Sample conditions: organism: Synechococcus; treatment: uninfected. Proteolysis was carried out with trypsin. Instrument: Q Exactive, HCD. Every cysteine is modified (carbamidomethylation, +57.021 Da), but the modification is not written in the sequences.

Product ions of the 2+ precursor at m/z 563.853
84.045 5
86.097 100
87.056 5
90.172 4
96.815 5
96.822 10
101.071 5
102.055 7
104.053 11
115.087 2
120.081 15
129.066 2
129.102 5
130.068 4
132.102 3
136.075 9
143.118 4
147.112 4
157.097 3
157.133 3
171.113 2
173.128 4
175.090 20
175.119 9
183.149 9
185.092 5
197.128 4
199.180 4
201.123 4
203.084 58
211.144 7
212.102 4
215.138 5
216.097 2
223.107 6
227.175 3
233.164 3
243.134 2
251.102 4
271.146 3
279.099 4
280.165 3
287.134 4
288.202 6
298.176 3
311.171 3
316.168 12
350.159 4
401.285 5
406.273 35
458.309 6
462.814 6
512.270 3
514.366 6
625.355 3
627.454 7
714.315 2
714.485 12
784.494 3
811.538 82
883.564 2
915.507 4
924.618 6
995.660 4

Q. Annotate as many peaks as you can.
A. 175.119: y1+ +R, 288.202: y2+ +L, 401.285: y3+ +I, 514.366: y4+ +L, 627.454: y5+ +L, 714.485: y6+ +S, 811.538: y7+ +P, 406.273: y7++, 924.618: y8+ +L, 462.814: y8++, 995.660: y9+ +A, 203.084: b2+ +MA, 316.168: b3+ +L, 175.090: a2+, 157.097: internal-PS-CO, 173.128: internal-SL-CO, 183.149: internal-LP-CO, 185.092: internal-PS, 199.180: internal-LL-CO, 201.123: internal-SL, 211.144: internal-LP, 227.175: internal-LL, 280.165: internal-LPS-H2O, 298.176: internal-LPS, 86.097: immonium L/I, 104.053: immonium M

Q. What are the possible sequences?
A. MALPSLLILR
ID confidence: 99%

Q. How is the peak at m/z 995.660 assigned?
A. The ion observed at m/z 995.660 is y9+. It represents the last 9 residues (ALPSLLILR), charge 1+.

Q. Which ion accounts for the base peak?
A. Identity of m/z 86.097: immonium L/I - the immonium ion of leucine or isoleucine.